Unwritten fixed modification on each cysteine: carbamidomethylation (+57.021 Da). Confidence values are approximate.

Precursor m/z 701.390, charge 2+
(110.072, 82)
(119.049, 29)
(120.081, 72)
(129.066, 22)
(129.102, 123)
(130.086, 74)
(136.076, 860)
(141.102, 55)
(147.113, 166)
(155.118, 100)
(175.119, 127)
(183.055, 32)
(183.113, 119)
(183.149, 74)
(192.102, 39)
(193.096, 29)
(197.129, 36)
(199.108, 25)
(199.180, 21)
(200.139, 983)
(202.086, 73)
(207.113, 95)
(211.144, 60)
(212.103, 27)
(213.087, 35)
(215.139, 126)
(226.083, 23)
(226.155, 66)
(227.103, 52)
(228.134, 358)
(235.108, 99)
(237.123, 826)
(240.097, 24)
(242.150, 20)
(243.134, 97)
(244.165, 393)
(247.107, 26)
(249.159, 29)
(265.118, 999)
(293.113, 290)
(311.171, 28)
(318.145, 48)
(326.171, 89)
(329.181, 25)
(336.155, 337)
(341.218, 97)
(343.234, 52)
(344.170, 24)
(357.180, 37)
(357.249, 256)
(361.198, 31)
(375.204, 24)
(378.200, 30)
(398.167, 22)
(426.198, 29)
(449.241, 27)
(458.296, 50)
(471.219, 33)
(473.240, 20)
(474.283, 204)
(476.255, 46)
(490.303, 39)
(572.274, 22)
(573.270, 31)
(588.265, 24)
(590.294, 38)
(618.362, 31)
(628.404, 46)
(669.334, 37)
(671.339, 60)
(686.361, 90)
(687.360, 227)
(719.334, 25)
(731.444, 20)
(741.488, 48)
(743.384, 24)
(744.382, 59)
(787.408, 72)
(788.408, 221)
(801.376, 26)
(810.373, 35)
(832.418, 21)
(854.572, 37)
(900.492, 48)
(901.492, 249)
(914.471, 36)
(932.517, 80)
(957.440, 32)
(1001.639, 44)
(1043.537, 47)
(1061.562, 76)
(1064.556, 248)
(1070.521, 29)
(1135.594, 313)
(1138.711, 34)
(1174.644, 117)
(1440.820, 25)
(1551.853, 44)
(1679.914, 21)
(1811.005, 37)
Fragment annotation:
ion	m/z
y1+ +K	147.113
y2+ +P	244.165
y3+ +V	343.234
y4+ +F	490.303
y5+ +Q	618.362
y6+ +L	731.444
y8+ +NS	932.517
y9+ +E	1061.562
y10+ +L	1174.644
b2+ +NI	228.134
b3+ +L	341.218
b6+ +ENS	671.339
y1-H2O+	129.102
y1-NH3+	130.086
y2-H2O+	226.155
a2+	200.139
internal SLQ-H2O	311.171
internal SLQ	329.181
internal QFV	375.204
imm F	120.081
Potential peptides:
1. NILENSLQFVPK, firm
Modified residues: none
Chemical formula: C64H104N16O19
Theoretical neutral mass: 1400.7664 Da
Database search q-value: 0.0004
Protein: SFRICE_000263 (SFRICE_000263, A0A2H1W784)
Residues: 629-640
Neutral mass: 1400.765 Da
Stretches of unproven order: N1-I2, N5-S6

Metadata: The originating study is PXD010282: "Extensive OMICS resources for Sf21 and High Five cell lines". Species in the dataset: Spodoptera frugiperda and Trichoplusia ni. Sample conditions: strain: Sf21; material: cells; extract: tryptic peptides, high pH reversed-phase prefractionated; method: MaxQuant Andromeda peak list, HCD FTMS. Peptides were produced with trypsin as the protease. Fragments with a clear isotope pattern were recalculated as singly charged ions.